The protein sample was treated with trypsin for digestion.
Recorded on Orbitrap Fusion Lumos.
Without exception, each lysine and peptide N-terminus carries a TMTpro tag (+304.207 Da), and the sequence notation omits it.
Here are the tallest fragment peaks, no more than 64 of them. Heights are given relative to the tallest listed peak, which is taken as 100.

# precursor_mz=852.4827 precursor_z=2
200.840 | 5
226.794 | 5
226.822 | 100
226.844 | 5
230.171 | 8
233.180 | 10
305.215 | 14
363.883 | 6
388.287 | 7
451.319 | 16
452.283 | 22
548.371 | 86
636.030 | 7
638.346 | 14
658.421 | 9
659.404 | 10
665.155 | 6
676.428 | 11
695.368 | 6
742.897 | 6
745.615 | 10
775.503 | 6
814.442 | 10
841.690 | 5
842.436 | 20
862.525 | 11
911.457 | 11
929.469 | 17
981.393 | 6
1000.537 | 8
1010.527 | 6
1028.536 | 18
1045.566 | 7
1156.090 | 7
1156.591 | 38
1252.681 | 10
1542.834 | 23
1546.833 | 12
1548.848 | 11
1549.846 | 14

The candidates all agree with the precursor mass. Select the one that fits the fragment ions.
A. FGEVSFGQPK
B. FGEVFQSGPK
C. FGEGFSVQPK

FGEGFSVQPK, listed as C.

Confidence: 99%
Fragment annotation: 305.215 tag ion, 451.319 y1, 452.283 b1, 548.371 y2, 638.346 b3, 658.421 y3-H2O, 659.404 y3-NH3, 676.428 y3, 695.368 b4, 775.503 y4, 814.442 a5, 842.436 b5, 862.525 y5, 911.457 b6-H2O, 929.469 b6, 1000.537 a7, 1010.527 b7-H2O, 1028.536 b7, 1156.591 b8, 1252.681 y9